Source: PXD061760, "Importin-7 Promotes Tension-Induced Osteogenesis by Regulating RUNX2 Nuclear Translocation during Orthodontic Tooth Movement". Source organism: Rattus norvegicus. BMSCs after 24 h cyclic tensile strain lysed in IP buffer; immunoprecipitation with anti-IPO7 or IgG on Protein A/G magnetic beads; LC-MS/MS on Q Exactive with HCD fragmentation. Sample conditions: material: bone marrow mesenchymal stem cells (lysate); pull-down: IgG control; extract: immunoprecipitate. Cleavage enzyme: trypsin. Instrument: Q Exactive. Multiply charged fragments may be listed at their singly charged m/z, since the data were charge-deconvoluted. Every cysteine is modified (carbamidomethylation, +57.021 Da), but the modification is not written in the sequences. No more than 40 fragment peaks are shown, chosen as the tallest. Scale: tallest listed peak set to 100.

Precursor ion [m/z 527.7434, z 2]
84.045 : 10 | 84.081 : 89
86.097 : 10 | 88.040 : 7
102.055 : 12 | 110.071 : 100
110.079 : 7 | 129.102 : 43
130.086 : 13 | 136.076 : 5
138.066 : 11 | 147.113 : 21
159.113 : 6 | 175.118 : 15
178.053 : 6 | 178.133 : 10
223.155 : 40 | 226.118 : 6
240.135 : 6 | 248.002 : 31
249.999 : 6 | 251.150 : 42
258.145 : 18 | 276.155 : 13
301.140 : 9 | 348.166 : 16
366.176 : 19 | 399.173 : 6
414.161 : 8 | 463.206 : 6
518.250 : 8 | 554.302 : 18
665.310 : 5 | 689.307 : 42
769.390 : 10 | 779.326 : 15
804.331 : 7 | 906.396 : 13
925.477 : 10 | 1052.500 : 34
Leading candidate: HLDPSNDEK
Chance of being right: 99%
PTMs: none; Chemical formula: C43H67N13O18; Monoisotopic mass: 1053.4727 Da; Intensity explained: 70%; Backbone bonds with an ion: 4 of 8; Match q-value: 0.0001; Protein match: Utrophin (Utrn, G3V7L1); Protein's organism: Rattus norvegicus; Order not fixed by the main ion series: H1-L2, P4-D7
Annotation: imm. E-H2O = 84.045, imm. K-NH3 = 84.081, imm. L/I = 86.097, imm. D = 88.040, imm. E = 102.055, imm. H = 110.071, y1-H2O+ = 129.102, y1-NH3+ = 130.086, y1+ = 147.113, a2+ = 223.155, b2+ = 251.150, y2-H2O+ = 258.145, y2+ = 276.155, b3-H2O+ = 348.166, b3+ = 366.176, int. DPSN = 414.161, y6+ = 689.307, b7+ = 779.326, y7+ = 804.331